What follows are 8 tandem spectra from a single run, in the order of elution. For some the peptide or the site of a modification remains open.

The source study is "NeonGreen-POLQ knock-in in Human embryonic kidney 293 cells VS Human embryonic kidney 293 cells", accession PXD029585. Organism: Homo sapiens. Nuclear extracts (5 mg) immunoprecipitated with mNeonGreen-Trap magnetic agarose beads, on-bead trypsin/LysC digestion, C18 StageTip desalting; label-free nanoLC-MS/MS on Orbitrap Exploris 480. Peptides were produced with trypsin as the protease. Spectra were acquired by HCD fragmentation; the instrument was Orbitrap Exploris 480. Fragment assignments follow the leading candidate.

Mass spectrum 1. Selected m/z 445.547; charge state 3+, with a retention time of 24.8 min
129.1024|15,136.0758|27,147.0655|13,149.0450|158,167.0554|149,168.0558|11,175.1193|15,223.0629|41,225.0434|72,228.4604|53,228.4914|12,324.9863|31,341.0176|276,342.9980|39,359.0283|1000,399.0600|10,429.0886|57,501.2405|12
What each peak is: 175.1193 -> y1 +R, 501.2405 -> b4, 136.0758 -> imm Y
Rank 1: RSEQLMDYHR
Match confidence: 60%

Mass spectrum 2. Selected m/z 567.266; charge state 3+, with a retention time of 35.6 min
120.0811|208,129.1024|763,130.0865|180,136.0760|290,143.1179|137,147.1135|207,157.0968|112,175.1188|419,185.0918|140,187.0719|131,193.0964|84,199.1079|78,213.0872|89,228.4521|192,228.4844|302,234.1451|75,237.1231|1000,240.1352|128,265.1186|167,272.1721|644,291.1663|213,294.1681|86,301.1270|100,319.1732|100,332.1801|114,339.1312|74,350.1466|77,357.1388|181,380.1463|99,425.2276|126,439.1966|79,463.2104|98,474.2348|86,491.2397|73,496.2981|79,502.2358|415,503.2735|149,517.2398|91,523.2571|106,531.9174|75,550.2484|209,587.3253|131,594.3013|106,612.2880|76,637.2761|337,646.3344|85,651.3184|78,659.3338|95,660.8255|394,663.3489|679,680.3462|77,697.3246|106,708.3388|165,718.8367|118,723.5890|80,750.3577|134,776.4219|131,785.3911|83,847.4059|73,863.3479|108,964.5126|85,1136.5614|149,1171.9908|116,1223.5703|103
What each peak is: 147.1135 -> y1 +K, 663.3489 -> y6, 332.1801 -> y6^2, 776.4219 -> y7 +L, 964.5126 -> y9 +ST, 1136.5614 -> y11 +GD, 660.8255 -> y13^2 +PS, 265.1186 -> b2 +TY, 380.1463 -> b3 +D, 129.1024 -> y1-18, 130.0865 -> y1-17, 237.1231 -> a2, 357.1388 -> int DPSG, 517.2398 -> int PTCSK, 136.0760 -> imm Y
Rank 1: TYDPSGDSTLPTCSKK
Match confidence: 99%
Chemical formula: C71H114N18O28S
Monoisotopic mass: 1698.7771 Da
Share of listed intensity explained: 39%
Backbone bonds with an ion: 7 of 15
From protein: Nucleolar protein 58 (NOP58, Q9Y2X3)
Residues the ladder does not order: T1-Y2, P4-S5, G6-D7, S8-T9, P11-K15

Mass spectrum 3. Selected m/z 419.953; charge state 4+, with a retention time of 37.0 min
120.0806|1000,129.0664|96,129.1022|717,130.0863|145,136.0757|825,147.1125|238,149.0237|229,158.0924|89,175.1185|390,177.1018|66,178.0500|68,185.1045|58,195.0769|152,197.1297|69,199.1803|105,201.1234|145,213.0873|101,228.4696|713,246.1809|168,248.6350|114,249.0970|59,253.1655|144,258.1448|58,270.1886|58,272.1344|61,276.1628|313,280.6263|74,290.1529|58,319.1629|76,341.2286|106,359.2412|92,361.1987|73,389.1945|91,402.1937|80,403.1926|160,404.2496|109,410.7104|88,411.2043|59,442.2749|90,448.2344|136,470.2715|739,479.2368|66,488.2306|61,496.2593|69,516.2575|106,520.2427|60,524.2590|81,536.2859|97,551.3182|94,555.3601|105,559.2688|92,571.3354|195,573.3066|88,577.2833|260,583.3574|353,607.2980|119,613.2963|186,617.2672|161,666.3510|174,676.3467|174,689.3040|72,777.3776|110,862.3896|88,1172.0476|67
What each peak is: 147.1125 -> y1 +K, 404.2496 -> y3 +KE, 551.3182 -> y4 +F, 276.1628 -> y4^2, 666.3510 -> y5 +D, 129.1022 -> y1-18, 130.0863 -> y1-17, 258.1448 -> y2-18, 777.3776 -> y6-17, 389.1945 -> y6-17^2, 280.6263 -> b4-18^2, 617.2672 -> b5-18, 361.1987 -> int RGF, 520.2427 -> int DFKE, 524.2590 -> int YRGF, 120.0806 -> imm F, 136.0757 -> imm Y
Rank 1: EEYRGFTQDFKEK
Match confidence: 90%
Chemical formula: C75H109N19O25
Monoisotopic mass: 1675.7842 Da
Share of listed intensity explained: 39%
Backbone bonds with an ion: 4 of 12
From protein: U4/U6.U5 tri-snRNP-associated protein 1 (SART1, O43290)
Residues the ladder does not order: E1-Q8, K11-E12

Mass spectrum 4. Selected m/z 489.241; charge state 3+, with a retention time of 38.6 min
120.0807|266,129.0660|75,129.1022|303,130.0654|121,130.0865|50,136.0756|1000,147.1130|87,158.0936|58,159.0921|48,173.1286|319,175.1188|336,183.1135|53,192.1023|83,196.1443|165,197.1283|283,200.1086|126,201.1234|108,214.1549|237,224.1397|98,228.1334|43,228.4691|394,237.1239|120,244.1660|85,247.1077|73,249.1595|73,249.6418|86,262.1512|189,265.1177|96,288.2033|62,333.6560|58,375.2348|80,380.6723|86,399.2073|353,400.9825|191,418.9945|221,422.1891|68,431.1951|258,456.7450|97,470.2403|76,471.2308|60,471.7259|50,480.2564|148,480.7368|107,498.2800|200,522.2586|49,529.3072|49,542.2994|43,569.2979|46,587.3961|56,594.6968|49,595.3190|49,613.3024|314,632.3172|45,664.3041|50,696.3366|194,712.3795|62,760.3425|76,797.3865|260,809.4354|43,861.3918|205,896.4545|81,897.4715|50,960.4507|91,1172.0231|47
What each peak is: 175.1188 -> y1 +R, 262.1512 -> y2 +S, 399.2073 -> y3 +H, 200.1086 -> y3^2, 498.2800 -> y4 +V, 249.6418 -> y4^2, 613.3024 -> y5 +D, 760.3425 -> y6 +M(+15.99), 380.6723 -> y6^2, 861.3918 -> y7 +T, 431.1951 -> y7^2, 960.4507 -> y8 +V, 480.7368 -> y8^2, 158.0936 -> y1-17, 797.3865 -> y7-64, 422.1891 -> y7-18^2, 896.4545 -> y8-64, 471.7259 -> y8-18^2, 522.2586 -> y9-18^2, 224.1397 -> b2-18, 214.1549 -> a2, 173.1286 -> int TV-28, 183.1135 -> int TV-18, 201.1234 -> int TV, 237.1239 -> int YT-28, 247.1077 -> int YT-18, 265.1177 -> int YT, 136.0756 -> imm Y
Rank 1: QLYTVTM(+15.99)DVHSR
Match confidence: 99%
Chemical formula: C62H100N18O21S
Monoisotopic mass: 1464.7031 Da
Share of listed intensity explained: 57%
Backbone bonds with an ion: 8 of 11
From protein: RNA cytidine acetyltransferase (NAT10, Q9H0A0)
Residues the ladder does not order: Q1-T4

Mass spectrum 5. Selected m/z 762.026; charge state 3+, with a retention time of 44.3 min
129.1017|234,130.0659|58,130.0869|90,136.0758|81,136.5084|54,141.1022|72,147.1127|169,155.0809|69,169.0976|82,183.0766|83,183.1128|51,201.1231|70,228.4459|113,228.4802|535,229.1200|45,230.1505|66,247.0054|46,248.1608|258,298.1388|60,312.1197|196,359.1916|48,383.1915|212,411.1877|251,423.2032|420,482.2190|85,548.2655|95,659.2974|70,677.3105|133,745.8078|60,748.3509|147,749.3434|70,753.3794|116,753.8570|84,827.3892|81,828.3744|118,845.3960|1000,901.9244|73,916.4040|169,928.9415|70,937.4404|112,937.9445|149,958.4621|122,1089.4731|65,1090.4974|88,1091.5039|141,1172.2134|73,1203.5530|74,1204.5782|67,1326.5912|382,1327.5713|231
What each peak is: 147.1127 -> y1 +K, 248.1608 -> y2 +T, 548.2655 -> y5 +NGE, 677.3105 -> y6 +E, 748.3509 -> y7 +A, 845.3960 -> y8 +P, 423.2032 -> y8^2, 901.9244 -> y16^2, 937.4404 -> y17^2 +A, 183.0766 -> b2 +(-17.03)-QA, 312.1197 -> b3 +E, 411.1877 -> b4 +V, 482.2190 -> b5 +A, 1326.5912 -> b12, 129.1017 -> y1-18, 130.0869 -> y1-17, 230.1505 -> y2-18, 359.1916 -> y3-18, 659.2974 -> y6-18, 827.3892 -> y8-18, 828.3744 -> y8-17, 155.0809 -> a2, 383.1915 -> a4, 141.1022 -> int PA-28, 169.0976 -> int PA, 201.1231 -> int EV-28, 229.1200 -> int EV, 298.1388 -> int PAE, 937.9445 -> y17^2 isotope
Rank 1: (-17.03)-QAEVANQETKEDLPAENGETK
Match confidence: 99%
Chemical formula: C94H150N26O40
Monoisotopic mass: 2283.0503 Da
Share of listed intensity explained: 67%
Backbone bonds with an ion: 11 of 20
From protein: Non-histone chromosomal protein HMG-14 (HMGN1, P05114)
Residues the ladder does not order: Q1-A2, N6-D12, N17-E19

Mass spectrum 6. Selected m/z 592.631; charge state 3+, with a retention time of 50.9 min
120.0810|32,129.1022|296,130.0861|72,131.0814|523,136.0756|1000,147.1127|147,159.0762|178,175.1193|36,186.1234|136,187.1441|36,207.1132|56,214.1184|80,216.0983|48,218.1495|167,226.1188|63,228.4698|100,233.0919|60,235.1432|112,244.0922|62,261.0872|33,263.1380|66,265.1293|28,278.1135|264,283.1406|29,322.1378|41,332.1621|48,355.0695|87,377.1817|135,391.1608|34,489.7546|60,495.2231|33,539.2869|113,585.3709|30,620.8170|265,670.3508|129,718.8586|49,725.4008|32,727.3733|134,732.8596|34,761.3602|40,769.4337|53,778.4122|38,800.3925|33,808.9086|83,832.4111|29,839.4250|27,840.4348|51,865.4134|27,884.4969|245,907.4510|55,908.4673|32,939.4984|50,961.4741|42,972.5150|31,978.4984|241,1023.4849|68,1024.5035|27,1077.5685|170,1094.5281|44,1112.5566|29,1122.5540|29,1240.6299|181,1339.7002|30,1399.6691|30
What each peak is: 147.1127 -> y1 +K, 218.1495 -> y2 +A, 778.4122 -> y6, 907.4510 -> y7 +E, 978.4984 -> y8 +A, 489.7546 -> y8^2, 1077.5685 -> y9 +V, 539.2869 -> y9^2, 1240.6299 -> y10 +Y, 620.8170 -> y10^2, 1339.7002 -> y11 +V, 670.3508 -> y11^2, 727.3733 -> y12^2 +N, 808.9086 -> y13^2 +Y, 159.0762 -> b2 +SA, 322.1378 -> b3 +Y, 129.1022 -> y1-18, 130.0861 -> y1-17, 961.4741 -> y8-17, 718.8586 -> y12-17^2, 800.3925 -> y13-17^2, 131.0814 -> a2, 186.1234 -> int NV-28, 214.1184 -> int NV, 235.1432 -> int VY-28, 263.1380 -> int VY, 278.1135 -> int YN, 377.1817 -> int YNV, 120.0810 -> imm F, 136.0756 -> imm Y
Rank 1: SAYNVYVAERFQEAK selected as M+1
Match confidence: 90%
Chemical formula: C80H119N21O25
Monoisotopic mass: 1773.8686 Da
Share of listed intensity explained: 75%
Backbone bonds with an ion: 10 of 14
Residues the ladder does not order: S1-A2, R10-E13

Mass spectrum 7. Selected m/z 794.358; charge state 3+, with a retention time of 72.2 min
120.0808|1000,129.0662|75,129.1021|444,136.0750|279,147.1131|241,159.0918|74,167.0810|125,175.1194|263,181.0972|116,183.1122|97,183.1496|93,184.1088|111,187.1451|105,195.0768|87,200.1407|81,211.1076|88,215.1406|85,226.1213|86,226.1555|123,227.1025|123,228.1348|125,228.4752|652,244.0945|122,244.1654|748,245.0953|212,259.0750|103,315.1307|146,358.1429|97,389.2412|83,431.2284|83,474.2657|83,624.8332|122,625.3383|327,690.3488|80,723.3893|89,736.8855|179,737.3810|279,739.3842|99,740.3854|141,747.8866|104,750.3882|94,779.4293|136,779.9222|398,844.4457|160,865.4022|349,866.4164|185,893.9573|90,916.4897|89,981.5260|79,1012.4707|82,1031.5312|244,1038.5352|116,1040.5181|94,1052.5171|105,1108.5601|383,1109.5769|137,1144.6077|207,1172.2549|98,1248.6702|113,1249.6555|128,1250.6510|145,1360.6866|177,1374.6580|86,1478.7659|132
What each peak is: 147.1131 -> y1 +K, 244.1654 -> y2 +P, 1108.5601 -> y9, 129.1021 -> y1-18, 226.1555 -> y2-18, 259.0750 -> b2-17, 120.0808 -> imm F
Rank 1: QM(+15.99)FGNADMNTFPTFKFEDPK
Match confidence: 50%
Could also be: QMFGNADM(+15.99)NTFPTFKFEDPK [10%]
Localization is not certain.

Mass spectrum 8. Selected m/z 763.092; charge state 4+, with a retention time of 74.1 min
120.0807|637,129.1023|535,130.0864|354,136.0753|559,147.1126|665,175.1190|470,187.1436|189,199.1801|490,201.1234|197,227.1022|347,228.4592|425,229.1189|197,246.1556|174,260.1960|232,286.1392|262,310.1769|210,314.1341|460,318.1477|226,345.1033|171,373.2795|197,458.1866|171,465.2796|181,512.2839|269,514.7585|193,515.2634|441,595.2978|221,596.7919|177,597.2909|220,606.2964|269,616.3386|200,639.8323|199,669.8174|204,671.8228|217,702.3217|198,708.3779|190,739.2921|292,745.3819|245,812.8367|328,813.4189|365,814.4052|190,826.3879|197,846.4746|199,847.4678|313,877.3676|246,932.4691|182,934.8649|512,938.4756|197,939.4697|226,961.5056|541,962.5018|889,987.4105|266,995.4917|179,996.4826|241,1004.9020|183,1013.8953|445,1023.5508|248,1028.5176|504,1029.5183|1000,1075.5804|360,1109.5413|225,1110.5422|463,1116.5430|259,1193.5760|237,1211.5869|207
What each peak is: 147.1126 -> y1 +K, 310.1769 -> y2 +Y, 813.4189 -> y6, 1023.5508 -> y8 +PL, 512.2839 -> y8^2, 286.1392 -> b3 +DGL, 739.2921 -> b14^2, 812.8367 -> b15^2 +F, 877.3676 -> b16^2 +E, 934.8649 -> b17^2 +D, 1013.8953 -> b19^2 +TG, 129.1023 -> y1-18, 130.0864 -> y1-17, 639.8323 -> y11-18^2, 1004.9020 -> b19-18^2, 120.0807 -> imm F, 136.0753 -> imm Y
Rank 1: DGLSDERGRDDCGTFEDTGPLLQFDYK
Match confidence: 90%
Chemical formula: C129H193N35O49S
Monoisotopic mass: 3048.3407 Da
Share of listed intensity explained: 31%
Backbone bonds with an ion: 9 of 26
From protein: Ribosomal RNA processing protein 1 homolog B (RRP1B, Q14684)
Residues the ladder does not order: D1-L3, S4-T14, T18-G19, P20-L21, L22-D25